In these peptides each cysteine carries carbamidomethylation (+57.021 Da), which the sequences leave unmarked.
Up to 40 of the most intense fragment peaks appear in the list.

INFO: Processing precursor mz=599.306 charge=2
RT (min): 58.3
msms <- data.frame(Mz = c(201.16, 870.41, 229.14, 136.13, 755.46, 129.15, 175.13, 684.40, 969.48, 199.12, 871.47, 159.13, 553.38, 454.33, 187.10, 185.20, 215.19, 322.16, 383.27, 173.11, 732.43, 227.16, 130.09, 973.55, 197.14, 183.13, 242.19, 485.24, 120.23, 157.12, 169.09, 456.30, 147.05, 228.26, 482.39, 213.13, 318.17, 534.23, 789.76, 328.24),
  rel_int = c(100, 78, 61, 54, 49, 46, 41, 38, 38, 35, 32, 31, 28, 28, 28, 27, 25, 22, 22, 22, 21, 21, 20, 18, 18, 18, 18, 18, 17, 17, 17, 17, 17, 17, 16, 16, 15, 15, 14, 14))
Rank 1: DLVDAMVAHAR, secure, 99%
Mods: none
Chemical formula: C50H84N16O16S
Backbone bonds with an ion: 8 of 10
Protein's organism: Mycolicibacterium smegmatis
Observed mass: 1196.597 Da
Residues the ladder does not order: D1-L2, H9-A10
What each peak is: 175.13 y1, 383.27 y3, 454.33 y4, 553.38 y5, 684.40 y6, 755.46 y7, 870.41 y8, 969.48 y9, 485.24 y9++, 229.14 b2, 328.24 b3, 157.12 y1-H2O, 201.16 a2, 871.47 y8 isotope

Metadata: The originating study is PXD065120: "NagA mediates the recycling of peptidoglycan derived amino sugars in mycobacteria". The sample analysed here came from Mycolicibacterium smegmatis. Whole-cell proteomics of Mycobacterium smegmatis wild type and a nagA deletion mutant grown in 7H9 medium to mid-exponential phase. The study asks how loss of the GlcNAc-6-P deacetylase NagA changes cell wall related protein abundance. The sample: material: whole cells; medium: Middlebrook 7H9; time: mid-exponential phase (OD600 0.8); genotype: wild type. Cleaved with trypsin. Spectra were acquired on Orbitrap Fusion. Low-resolution MS/MS; allow 0.5 m/z on fragment masses.